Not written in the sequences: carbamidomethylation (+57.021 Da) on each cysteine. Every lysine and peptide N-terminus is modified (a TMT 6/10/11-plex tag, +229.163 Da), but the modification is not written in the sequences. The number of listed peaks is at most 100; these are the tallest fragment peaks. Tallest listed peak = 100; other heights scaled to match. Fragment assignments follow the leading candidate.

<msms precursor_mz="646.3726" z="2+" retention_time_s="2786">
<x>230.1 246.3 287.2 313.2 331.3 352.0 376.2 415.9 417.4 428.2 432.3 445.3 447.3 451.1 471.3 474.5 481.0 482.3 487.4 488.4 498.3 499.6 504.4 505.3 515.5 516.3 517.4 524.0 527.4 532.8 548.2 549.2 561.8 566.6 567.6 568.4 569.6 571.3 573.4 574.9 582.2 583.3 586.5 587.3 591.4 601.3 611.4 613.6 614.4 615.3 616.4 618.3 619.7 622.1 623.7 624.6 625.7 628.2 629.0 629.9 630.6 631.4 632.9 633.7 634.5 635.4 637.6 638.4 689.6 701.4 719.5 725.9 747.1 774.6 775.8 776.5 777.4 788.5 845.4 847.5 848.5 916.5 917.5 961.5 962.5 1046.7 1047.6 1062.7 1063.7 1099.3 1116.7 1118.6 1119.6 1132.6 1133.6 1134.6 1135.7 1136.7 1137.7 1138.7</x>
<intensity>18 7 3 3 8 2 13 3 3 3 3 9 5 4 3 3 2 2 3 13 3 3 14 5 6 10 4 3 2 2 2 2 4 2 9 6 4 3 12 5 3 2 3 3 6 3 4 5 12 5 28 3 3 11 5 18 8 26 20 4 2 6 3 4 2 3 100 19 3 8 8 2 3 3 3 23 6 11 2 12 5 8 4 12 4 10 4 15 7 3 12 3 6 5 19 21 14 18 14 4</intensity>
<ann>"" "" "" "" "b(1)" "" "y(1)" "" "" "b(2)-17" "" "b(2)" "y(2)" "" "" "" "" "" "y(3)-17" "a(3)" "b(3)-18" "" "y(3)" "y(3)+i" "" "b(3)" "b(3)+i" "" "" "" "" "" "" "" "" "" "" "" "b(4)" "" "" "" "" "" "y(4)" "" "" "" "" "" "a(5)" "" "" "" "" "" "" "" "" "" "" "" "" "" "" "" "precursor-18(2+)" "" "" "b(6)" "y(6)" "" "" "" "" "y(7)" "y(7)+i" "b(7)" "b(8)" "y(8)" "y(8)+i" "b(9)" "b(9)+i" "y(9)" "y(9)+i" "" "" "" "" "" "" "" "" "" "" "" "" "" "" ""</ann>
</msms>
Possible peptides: {"TNAGAGSGAK": "99%"}
Mods: only the fixed ones
Precursor mass error: +0.7 ppm
Explained intensity: 43%
Bond coverage: 8 of 9
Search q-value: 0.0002
Protein match: Armadillo repeat-containing X-linked protein 1 (ARMCX1, Q9P291)
Protein positions: 60-69
Organism: Homo sapiens
Order taken from the database: A5-G6

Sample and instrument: Material from Homo sapiens was analysed. Reduction with DTT, chloroacetamide alkylation, trypsin digestion, C18 desalting, TMT10plex labeling, pooled, high-pH reversed-phase fractionation into 8 fractions; nano-LC C18 50 cm, Orbitrap Fusion, multinotch SPS-MS3 quantitation. The proteins were cleaved with trypsin. Instrument used: Orbitrap Fusion. Fragmentation used: CID. Fragment m/z values are accurate only to about 0.5.